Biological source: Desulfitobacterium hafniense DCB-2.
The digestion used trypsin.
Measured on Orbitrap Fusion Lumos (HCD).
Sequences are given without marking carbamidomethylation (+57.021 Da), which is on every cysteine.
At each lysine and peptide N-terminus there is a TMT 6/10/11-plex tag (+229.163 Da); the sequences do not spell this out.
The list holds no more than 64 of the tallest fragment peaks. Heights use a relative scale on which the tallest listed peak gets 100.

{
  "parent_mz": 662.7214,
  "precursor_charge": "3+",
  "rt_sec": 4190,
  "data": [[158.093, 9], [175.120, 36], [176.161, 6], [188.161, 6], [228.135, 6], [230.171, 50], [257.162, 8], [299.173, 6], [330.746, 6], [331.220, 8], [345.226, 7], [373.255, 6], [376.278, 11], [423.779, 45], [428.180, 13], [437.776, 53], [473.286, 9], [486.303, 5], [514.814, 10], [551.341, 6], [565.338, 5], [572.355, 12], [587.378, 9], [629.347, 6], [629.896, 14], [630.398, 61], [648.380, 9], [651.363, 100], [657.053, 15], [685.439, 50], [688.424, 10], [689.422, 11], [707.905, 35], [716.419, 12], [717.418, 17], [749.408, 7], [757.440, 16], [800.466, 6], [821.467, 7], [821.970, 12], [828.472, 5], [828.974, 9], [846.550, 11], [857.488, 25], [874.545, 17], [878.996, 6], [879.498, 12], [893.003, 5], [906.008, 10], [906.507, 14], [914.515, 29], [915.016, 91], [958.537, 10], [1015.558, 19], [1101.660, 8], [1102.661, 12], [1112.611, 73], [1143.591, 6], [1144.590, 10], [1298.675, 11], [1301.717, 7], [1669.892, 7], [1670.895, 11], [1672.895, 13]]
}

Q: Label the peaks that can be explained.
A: 175.12 is y1; 345.23 is y3; 473.29 is y4; 572.36 is y5; 685.44 is y6; 800.47 is y7; 857.49 is y8; 958.54 is y9; 1015.56 is y10; 1112.61 is y11; 1298.68 is y13; 828.47 is y14²⁺; 331.22 is b1; 373.26 is b3²⁺; 874.55 is b4; 437.78 is b4²⁺; 486.30 is b5²⁺; 514.81 is b6²⁺; 565.34 is b7²⁺; 1301.72 is b9; 651.36 is b9²⁺; 707.91 is b10²⁺; 757.44 is b11²⁺; 821.47 is b12²⁺; 158.09 is y1-NH3; 257.16 is y2-NH3; 846.55 is a4; 228.14 is VQ internal; 299.17 is VQA internal; 428.18 is PGTGD internal; 230.17 is whole tag; 821.97 is b12²⁺ 13C; 828.97 is y14²⁺ 13C

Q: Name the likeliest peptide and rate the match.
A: TKGEPGTGDIVQAVR [99%]

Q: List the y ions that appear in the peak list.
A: y1, y3, y4, y5, y6, y7, y8, y9, y10, y11, y13 and y14.

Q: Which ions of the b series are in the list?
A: b1, b3, b4, b5, b6, b7, b9, b10, b11 and b12.

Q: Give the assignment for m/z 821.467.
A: The signal at m/z 821.467 corresponds to b12²⁺, namely the first 12 residues (TKGEPGTGDIVQ), charge 2+.